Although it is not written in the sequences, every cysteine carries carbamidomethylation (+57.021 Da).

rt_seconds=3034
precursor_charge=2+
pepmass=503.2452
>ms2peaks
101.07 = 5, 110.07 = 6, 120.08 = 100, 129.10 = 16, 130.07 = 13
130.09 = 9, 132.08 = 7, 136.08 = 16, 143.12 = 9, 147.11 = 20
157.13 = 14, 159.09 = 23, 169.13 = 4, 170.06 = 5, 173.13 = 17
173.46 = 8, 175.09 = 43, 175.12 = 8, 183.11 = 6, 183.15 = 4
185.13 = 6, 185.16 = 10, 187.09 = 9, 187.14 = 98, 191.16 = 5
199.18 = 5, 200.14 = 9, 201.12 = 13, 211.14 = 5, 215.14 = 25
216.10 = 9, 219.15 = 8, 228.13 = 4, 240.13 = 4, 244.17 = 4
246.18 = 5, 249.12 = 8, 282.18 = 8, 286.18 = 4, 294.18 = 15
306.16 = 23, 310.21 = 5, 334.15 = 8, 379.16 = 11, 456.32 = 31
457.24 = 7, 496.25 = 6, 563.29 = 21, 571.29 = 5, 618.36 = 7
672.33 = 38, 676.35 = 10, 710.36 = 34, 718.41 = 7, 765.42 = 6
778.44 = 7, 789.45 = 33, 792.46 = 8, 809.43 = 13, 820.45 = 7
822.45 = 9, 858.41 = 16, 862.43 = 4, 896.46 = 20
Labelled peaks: 147.11 (y1), 294.18 (y2), 457.24 (y3), 571.29 (y4), 672.33 (y5), 858.41 (y6), 334.15 (b2), 129.10 (y1-H2O), 130.09 (y1-NH3), 306.16 (a2), 379.16 (internal-TNY), 120.08 (F immonium), 136.08 (Y immonium), 159.09 (W immonium)
Rank 1: FWTNYFK [confident]
Modifications: none
Chemical formula: C52H64N10O11
Calculated monoisotopic mass: 1004.4756 Da
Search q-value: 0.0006
Likely also present: TLAFDPLVK [z=2] - 215.14 (b2), 246.18 (y2), 286.18 (b3), 456.32 (y4), 718.41 (y6), 789.45 (y7)

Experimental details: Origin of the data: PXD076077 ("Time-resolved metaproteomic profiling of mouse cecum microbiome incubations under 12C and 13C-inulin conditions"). Digestion enzyme: trypsin. Acquired on Orbitrap Fusion with HCD.